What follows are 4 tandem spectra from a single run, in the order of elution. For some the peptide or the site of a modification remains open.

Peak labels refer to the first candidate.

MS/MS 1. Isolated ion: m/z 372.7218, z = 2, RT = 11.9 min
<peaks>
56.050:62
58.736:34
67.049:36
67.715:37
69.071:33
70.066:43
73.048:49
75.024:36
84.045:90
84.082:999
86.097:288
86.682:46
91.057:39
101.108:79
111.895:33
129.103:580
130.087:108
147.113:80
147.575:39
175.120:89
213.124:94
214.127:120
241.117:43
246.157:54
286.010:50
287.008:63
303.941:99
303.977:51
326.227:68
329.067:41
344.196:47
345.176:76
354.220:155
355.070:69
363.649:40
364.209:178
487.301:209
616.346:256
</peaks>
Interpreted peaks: {"y1 +R": 175.12, "y2 +A": 246.16, "y5 +LGA": 487.30, "y6 +E": 616.35, "b2-17": 241.12, "a1": 101.11, "precursor-17^2+": 364.21, "imm(E-18)": 84.05, "imm(K-17)": 84.08, "imm(L/I)": 86.10}
Proposed sequence: KELGAAR
Posterior probability: 0.65
Other contenders: KEAGALR 0.05
The evidence is split between these peptides.

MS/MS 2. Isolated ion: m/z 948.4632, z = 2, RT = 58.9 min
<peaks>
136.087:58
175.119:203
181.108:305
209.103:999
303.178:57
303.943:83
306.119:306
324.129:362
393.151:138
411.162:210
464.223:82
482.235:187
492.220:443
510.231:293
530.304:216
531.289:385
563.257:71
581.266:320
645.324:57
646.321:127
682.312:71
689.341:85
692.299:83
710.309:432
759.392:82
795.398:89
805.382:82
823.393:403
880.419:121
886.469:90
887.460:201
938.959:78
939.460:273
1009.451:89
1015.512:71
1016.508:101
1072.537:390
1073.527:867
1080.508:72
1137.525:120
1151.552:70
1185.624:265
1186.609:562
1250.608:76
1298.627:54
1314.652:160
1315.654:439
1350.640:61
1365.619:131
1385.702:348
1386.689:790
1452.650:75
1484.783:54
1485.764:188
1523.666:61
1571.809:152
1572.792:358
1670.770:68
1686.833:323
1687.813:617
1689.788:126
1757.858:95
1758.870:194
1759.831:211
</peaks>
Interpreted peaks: {"y1 +R": 175.12, "y2 +Q": 303.18, "y4 +NL": 530.30, "y5 +D": 645.32, "y7 +QI": 886.47, "y8 +E": 1015.51, "y9 +G": 1072.54, "y10 +L": 1185.62, "y11 +E": 1314.65, "y12 +A": 1385.70, "y13 +V": 1484.78, "y14 +S": 1571.81, "y15 +D": 1686.83, "y16 +A": 1757.86, "b2 +HA": 209.10, "b3 +D": 324.13, "b4 +S": 411.16, "b5 +V": 510.23, "b6 +A": 581.27, "b7 +E": 710.31, "b8 +L": 823.39, "b9 +G": 880.42, "b10 +E": 1009.45, "b11 +Q": 1137.53, "b12 +I": 1250.61, "b13 +D": 1365.62, "b3-18": 306.12, "b4-18": 393.15, "b5-18": 492.22, "b6-18": 563.26, "b7-18": 692.30, "b8-18": 805.38, "a2": 181.11, "a5": 482.24, "a7": 682.31, "a8": 795.40, "precursor-18^2+": 938.96, "precursor-17^2+": 939.46, "y5 M+1": 646.32, "y8 M+1": 1016.51, "y11 M+1": 1315.65, "y16 M+1": 1758.87}
Proposed sequence: HADSVAELGEQIDNLQR as its M+1 isotope
Posterior probability: 0.90
Intensity explained: 64%
Bonds covered: 15 of 16

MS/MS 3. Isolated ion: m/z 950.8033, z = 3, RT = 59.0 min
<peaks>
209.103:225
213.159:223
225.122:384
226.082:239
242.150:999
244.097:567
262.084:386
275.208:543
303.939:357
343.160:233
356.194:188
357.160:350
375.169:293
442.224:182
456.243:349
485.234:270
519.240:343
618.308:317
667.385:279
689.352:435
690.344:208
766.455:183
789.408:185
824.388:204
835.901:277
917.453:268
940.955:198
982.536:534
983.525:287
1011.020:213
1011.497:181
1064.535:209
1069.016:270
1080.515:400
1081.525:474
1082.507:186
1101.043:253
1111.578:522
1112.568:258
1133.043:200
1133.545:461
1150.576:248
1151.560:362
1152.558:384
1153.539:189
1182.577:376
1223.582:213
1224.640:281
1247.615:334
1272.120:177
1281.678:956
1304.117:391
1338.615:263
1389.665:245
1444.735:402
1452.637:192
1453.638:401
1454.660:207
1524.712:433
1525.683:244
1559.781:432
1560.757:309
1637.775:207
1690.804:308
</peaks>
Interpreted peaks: none made
Proposed sequence: unidentified

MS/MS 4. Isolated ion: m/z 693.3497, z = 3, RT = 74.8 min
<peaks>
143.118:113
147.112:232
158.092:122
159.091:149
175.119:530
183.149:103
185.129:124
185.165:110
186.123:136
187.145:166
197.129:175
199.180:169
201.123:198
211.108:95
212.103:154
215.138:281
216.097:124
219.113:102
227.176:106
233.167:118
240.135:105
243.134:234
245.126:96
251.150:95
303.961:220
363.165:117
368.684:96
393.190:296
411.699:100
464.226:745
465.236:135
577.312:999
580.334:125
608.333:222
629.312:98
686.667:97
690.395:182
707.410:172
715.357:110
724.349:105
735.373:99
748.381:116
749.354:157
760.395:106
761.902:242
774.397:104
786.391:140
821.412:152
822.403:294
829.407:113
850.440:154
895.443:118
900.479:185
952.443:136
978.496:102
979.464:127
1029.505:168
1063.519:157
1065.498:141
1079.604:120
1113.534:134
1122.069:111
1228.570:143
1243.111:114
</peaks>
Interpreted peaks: none made
Proposed sequence: unknown

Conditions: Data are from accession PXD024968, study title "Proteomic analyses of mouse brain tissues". Sample species: Mus musculus. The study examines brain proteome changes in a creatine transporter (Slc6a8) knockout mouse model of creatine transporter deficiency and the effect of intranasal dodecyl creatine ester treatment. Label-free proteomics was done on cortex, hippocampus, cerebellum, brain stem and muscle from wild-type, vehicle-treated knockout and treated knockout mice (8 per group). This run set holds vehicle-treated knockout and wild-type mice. Peptides were produced with trypsin as the protease. MS instrument: Q Exactive HF | fragmentation: HCD.